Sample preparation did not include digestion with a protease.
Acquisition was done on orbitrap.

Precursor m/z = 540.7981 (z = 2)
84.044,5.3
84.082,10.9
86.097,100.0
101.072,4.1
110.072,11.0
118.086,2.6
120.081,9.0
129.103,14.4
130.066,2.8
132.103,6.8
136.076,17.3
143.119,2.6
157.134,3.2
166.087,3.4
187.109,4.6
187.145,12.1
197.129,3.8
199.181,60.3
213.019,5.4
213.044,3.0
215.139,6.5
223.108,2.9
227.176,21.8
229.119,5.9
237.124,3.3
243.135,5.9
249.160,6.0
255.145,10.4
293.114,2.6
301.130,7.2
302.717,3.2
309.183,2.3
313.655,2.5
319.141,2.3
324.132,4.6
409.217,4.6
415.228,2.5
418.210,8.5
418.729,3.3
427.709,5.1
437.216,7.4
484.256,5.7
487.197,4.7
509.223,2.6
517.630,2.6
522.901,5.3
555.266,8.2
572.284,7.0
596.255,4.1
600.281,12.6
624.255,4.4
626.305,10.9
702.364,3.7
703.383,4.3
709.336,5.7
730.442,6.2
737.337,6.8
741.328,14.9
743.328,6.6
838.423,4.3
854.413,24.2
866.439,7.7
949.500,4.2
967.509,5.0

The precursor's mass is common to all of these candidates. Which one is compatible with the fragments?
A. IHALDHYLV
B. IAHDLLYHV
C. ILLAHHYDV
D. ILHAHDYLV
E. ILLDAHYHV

E fits best. Matched b and y ions stand at 3 for A, 6 for B, 7 for C, 6 for D and 12 for E.

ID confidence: near certain, 99%
Peak annotations: 118.086 y1; 255.145 y2; 418.210 y3; 555.266 y4; 626.305 y5; 313.655 y5(2+); 741.328 y6; 854.413 y7; 427.709 y7(2+); 967.509 y8; 484.256 y8(2+); 227.176 b2; 949.500 y8-H2O; 199.181 a2; 229.119 internal LD; 301.130 internal HY; 324.132 internal DAH; 437.216 internal LDAH; 487.197 internal DAHY; 509.223 internal AHYH; 86.097 immonium L/I; 110.072 immonium H; 136.076 immonium Y